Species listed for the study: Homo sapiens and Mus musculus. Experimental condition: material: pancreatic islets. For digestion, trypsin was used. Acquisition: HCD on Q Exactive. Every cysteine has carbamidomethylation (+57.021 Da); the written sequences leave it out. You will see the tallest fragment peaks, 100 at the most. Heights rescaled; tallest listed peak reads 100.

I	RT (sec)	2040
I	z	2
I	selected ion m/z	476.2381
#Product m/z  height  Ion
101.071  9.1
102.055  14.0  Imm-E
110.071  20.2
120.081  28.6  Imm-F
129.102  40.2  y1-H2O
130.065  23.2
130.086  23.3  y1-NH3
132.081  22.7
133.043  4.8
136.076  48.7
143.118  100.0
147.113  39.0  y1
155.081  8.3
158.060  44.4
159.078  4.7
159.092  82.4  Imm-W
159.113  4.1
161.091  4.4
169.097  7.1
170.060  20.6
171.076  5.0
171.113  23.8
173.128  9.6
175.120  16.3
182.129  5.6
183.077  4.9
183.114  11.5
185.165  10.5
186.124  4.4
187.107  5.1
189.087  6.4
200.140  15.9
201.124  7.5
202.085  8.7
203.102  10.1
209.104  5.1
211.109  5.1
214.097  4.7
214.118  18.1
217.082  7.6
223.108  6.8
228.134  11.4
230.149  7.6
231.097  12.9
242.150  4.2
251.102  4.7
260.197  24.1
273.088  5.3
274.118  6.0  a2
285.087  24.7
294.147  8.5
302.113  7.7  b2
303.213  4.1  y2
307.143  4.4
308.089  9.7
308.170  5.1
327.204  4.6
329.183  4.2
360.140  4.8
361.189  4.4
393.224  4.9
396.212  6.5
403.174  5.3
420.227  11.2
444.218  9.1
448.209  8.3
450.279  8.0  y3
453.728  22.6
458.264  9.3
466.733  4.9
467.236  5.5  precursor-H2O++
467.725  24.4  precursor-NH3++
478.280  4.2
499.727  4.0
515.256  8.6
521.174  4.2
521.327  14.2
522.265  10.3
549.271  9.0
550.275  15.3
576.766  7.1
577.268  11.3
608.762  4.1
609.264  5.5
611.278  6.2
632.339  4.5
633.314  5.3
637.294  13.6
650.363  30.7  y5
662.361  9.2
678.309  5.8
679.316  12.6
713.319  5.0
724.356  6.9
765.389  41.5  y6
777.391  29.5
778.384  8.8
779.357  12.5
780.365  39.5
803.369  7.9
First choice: WDEAFRK
Match confidence: 99%
PTMs: none
Chemical formula: C44H62N12O12
Theoretical neutral mass: 950.4610 Da
Error: +0.7 ppm
Intensity explained: 26%
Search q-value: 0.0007
Order not shown by the fragments: E3-A4